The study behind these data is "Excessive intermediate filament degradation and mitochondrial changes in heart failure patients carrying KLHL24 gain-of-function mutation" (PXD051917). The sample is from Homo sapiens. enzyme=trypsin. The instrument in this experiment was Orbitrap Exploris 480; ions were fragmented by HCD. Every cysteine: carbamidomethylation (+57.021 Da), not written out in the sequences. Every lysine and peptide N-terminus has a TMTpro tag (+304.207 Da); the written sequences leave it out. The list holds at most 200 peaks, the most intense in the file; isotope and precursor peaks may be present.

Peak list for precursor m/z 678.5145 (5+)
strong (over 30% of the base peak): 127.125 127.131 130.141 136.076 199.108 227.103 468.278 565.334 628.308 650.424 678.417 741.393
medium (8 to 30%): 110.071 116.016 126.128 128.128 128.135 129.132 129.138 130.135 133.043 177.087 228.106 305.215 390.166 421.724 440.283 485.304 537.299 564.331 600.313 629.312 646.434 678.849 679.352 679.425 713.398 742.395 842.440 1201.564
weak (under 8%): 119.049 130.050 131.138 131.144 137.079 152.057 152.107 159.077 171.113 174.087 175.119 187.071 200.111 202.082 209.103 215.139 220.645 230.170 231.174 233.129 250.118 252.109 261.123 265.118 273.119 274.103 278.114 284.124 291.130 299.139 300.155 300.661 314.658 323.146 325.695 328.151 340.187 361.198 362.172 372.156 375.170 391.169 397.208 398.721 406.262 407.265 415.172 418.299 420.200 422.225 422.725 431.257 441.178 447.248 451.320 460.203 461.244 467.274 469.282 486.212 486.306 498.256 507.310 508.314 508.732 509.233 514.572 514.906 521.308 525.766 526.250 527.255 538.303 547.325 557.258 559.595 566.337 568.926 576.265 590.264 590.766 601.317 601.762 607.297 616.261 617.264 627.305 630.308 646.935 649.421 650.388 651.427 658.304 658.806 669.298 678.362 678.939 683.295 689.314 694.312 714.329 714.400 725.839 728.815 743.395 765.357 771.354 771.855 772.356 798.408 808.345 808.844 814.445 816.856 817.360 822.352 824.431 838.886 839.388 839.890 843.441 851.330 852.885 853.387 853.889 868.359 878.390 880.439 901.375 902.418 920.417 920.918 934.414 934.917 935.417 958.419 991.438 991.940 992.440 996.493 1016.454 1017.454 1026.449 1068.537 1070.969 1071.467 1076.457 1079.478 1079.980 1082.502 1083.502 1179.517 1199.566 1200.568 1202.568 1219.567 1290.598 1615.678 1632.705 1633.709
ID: YCLTPEYPELGEPAHNHHAHNYYNSA
Estimated confidence: 0.90
Mods: only the fixed ones
Elemental formula: C145[13C]7H211N39[15N]2O46S
Share of listed intensity explained: 44%
Cleavages seen: 11 of 25
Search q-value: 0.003
Source protein: Calponin-1 (CNN1, P51911)
Location: 272-297
Taxon: Homo sapiens
Observed mass: 3387.536 Da
Residues whose order the peaks leave open: P5-E6, P8-E12, P13-H17, H18-A19, H20-Y23, S25-A26
Peaks accounted for: 628.308 b2, 468.278 b1, 136.076 immonium Y, 127.125 tag reporter, 130.141 tag reporter, 127.131 tag reporter, 741.393 b3, 130.135 tag reporter, 129.132 tag reporter, 128.135 tag reporter, 126.128 tag reporter, 129.138 tag reporter, 128.128 tag reporter, 133.043 immonium C(cam), 390.166 PEY internal, 110.071 immonium H, 629.312 b2 isotope, 842.440 b4, 177.087 y2, 600.313 a2, 742.395 b3 isotope, 305.215 tag ion, 440.283 a1, 713.398 a3, 469.282 b1 isotope, 526.250 PELGE internal, 340.187 PEL internal, 328.151 TPE internal, 843.441 b4 isotope, 616.261 PEYPE internal, 159.077 y2-H2O, 391.169 PEY internal isotope, 824.431 b4-H2O, 273.119 y3-H2O, 1079.980 y19++ isotope, 284.124 GEP internal, 397.208 PELG internal, 868.359 y7, 1079.478 y19++, 1068.537 b6, 323.146 AHN internal, 694.312 PAHNHH internal, 808.844 y14-NH3++ isotope, 137.079 immonium Y isotope, 808.345 y14-NH3++, 1070.969 y19-NH3++, 1071.467 y19-NH3++ isotope, 420.200 PAHN internal, 743.395 b3 2nd isotope, 814.445 a4, 300.155 ELG internal, 274.103 y3-NH3, 601.317 a2 isotope, 415.172 HNY internal, 441.178 NYY internal, 817.360 y14++ isotope, 901.375 y16-NH3++, 131.138 tag reporter, 291.130 y3, 375.170 CLT internal, 816.856 y14++, 527.255 PELGE internal isotope, 714.400 a3 isotope, 460.203 AHNH internal, 851.330 y7-NH3, 1615.678 y14-NH3, 1632.705 y14, 131.144 tag reporter, 1633.709 y14 isotope, 557.258 PAHNH internal, 1076.457 y9, 617.264 PEYPE internal isotope, 486.212 AHNY internal, 372.156 PEY-H2O internal